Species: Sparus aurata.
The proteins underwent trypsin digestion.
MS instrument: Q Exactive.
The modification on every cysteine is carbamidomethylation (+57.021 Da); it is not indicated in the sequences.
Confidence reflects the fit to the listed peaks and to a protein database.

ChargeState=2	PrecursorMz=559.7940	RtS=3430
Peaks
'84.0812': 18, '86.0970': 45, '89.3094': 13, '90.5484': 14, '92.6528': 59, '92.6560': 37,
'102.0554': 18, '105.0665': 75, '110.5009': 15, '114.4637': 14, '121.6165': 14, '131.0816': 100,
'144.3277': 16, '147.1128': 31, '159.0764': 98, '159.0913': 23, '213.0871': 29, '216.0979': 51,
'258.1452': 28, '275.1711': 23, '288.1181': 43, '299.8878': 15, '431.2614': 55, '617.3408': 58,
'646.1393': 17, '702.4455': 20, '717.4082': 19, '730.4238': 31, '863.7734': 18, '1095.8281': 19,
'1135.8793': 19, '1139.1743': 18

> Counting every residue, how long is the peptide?
Length: 10 residues.

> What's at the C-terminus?
Lysine (K)

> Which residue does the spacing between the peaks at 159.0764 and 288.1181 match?
The residue matching the gap of 129.0417 is glutamate (E), residue mass 129.0426.

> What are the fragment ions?
147.1128 (y1 +K); 275.1711 (y2 +Q); 431.2614 (y4 +GV); 617.3408 (y5 +W); 730.4238 (y6 +L); 159.0764 (b2 +SA); 288.1181 (b3 +E); 258.1452 (y2-NH3); 131.0816 (a2); 84.0812 (imm. K-NH3); 86.0970 (imm. L/I); 102.0554 (imm. E); 159.0913 (imm. W)

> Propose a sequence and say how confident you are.
1. SAETLWGVQK (confidence 99%)

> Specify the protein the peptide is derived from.
L-lactate dehydrogenase (LDHA, A0A671XTK9), residues 344 to 353.

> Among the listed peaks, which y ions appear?
y1, y2, y4, y5 and y6.

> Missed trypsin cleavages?
The peptide contains none.